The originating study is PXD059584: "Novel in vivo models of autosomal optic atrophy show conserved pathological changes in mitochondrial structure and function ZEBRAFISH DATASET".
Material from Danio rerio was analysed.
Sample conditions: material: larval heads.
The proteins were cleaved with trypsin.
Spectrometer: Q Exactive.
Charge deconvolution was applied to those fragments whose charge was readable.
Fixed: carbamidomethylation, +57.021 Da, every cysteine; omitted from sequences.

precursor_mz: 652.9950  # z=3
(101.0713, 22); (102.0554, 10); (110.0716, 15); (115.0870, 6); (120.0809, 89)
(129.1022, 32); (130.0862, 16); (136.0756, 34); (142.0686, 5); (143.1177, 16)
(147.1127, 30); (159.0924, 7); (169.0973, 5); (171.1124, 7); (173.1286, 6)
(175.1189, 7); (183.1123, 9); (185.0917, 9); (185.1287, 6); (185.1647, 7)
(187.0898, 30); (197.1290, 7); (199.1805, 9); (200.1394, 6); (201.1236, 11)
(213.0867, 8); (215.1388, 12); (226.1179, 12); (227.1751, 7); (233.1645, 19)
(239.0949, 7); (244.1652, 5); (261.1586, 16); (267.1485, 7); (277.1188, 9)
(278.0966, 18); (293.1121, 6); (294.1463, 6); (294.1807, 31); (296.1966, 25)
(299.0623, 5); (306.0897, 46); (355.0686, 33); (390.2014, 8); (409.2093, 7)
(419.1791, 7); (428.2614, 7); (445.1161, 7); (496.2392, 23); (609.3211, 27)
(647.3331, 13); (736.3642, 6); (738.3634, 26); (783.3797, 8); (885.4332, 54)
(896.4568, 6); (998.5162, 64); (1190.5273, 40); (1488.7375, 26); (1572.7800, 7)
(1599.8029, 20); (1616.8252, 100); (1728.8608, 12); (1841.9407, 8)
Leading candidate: not identified
Precursor neutral mass: 1955.963 Da